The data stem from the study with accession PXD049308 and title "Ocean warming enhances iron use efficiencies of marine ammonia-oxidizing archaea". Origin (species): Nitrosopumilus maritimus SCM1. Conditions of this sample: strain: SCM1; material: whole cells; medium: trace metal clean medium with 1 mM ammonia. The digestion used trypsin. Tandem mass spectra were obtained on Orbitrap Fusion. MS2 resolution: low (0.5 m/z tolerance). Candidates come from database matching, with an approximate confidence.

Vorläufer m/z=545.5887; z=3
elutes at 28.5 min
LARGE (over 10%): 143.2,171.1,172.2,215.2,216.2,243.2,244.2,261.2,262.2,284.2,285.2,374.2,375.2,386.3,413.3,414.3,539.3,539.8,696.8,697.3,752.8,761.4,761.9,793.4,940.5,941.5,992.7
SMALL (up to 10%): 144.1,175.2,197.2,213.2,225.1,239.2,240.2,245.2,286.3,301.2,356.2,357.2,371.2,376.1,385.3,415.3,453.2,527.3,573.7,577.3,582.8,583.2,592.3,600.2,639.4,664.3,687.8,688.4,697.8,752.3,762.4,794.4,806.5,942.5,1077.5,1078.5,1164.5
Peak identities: 175.2 -> y1, 215.2 -> a2, 225.1 -> b2-H2O, 243.2 -> b2, 453.2 -> b4-H2O, 539.3 -> y8^2+, 577.3 -> y4, 583.2 -> y9^2+, 639.4 -> y10^2+, 664.3 -> y5, 697.3 -> y11^2+, 752.3 -> y12-H2O^2+, 761.4 -> y12^2+, 793.4 -> y6, 794.4 -> y6 iso1, 940.5 -> y7, 941.5 -> y7 iso1, 1077.5 -> y8, 1078.5 -> y8 iso1, 1164.5 -> y9
Best hit: LEDLSHFESC(cam)IER
ID confidence: 99%
PTMs: carbamidomethylation on C10
Molecular formula: C69H107N19O25S
Mass error: +2.2 ppm
Cleavages seen: 10 of 12
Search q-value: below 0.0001
Measured neutral mass: 1633.744 Da
Order not shown by the fragments: C10-E12